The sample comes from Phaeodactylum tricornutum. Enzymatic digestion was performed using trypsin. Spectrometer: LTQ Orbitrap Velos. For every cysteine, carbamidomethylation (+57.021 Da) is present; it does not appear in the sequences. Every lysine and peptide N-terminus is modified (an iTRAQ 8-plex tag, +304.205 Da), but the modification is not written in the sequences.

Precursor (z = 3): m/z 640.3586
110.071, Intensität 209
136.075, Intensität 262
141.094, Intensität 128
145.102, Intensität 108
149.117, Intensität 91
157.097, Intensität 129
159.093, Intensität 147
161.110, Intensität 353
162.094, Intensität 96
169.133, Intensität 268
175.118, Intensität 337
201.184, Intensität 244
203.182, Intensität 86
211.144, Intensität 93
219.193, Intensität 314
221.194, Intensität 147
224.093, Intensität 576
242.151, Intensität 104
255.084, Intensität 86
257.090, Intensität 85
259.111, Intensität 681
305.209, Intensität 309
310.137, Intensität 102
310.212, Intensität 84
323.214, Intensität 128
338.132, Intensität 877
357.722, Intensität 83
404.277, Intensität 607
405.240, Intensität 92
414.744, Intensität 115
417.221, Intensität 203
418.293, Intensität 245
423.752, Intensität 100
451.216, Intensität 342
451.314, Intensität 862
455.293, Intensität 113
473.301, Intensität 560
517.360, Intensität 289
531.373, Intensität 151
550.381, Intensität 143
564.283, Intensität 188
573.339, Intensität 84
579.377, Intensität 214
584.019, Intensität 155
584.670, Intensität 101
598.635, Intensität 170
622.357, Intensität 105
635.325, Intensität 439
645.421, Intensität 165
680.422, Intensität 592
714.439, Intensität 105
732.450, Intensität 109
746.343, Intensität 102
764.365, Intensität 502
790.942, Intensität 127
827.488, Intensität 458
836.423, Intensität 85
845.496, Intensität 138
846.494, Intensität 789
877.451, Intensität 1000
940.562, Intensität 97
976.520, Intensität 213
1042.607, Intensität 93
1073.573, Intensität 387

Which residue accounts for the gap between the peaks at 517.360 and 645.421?
Subtraction gives 128.061, which matches the residue mass of glutamine (Q) (128.059).

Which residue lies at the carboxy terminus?
Arginine (R)

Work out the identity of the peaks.
* 175.118 = y1
* 417.221 = y4
* 564.283 = y5
* 635.325 = y6
* 764.365 = y7
* 877.451 = y8
* 976.520 = y9
* 1073.573 = y10
* 404.277 = b1
* 517.360 = b2
* 645.421 = b3
* 732.450 = b4
* 846.494 = b5
* 1042.607 = b7
* 746.343 = y7-18
* 714.439 = b4-18
* 310.212 = internal PVL
* 305.209 = cleaved tag

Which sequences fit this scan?
#1 VLQSNPVLEAFGNAR (prob. 0.99)

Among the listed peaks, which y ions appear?
y1, y4, y5, y6, y7, y8, y9 and y10.

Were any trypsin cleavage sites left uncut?
Count: 0.